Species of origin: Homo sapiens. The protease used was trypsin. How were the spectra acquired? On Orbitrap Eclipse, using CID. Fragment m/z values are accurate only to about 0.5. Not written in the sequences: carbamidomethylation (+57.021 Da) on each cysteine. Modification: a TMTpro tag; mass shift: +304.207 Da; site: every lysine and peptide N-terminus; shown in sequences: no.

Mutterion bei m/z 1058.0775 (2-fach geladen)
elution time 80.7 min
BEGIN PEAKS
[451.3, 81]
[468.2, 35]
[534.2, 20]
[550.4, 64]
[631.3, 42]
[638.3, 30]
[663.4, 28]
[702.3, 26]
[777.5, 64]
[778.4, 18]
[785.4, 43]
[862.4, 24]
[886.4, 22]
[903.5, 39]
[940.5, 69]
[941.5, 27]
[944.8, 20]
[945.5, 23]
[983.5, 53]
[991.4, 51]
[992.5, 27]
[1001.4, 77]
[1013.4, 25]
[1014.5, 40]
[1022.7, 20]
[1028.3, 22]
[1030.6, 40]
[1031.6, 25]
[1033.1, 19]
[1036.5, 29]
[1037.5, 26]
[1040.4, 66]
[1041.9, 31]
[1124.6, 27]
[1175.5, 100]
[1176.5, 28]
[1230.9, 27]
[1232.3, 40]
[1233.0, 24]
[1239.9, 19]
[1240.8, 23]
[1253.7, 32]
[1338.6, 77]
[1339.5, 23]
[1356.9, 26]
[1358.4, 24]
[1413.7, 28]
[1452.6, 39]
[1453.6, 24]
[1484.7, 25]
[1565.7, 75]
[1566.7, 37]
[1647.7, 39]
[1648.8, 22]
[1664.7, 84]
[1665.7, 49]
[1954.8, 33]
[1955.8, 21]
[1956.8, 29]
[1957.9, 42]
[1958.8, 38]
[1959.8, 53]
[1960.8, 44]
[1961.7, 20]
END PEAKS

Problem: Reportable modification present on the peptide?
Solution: No modifications to list.

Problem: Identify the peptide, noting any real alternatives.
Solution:
- YYACEALYNIVK [0.99]

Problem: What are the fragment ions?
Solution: b7 at 1175.5 | b11 at 1664.7 | y1 at 451.3 | b8 at 1338.6 | b10 at 1565.7 | y5 at 940.5 | y2 at 550.4 | y4 at 777.5 | b5 at 991.4 | b11 isotope at 1665.7 | b2 at 631.3 | y11 at 1647.7 | b9 at 1452.6 | b10 isotope at 1566.7 | b1 at 468.2 | y8 at 1253.7 | y6-NH3 at 1036.5 | y9 at 1413.7 | b7 isotope at 1176.5 | y3 at 663.4 | y7 at 1124.6 | b5 isotope at 992.5 | y5 isotope at 941.5 | b3 at 702.3 | y10 at 1484.7 | b9 isotope at 1453.6 | b4 at 862.4 | b8 isotope at 1339.5 | y11 isotope at 1648.8 | y4 isotope at 778.4

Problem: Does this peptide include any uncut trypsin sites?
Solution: Missed cleavages: none.

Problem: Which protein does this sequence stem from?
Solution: Protein VAC14 homolog (VAC14, Q08AM6), residues 111 to 122.

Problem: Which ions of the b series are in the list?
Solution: b1, b2, b3, b4, b5, b7, b8, b9, b10 and b11.

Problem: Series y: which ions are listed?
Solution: y1, y2, y3, y4, y5, y7, y8, y9, y10 and y11.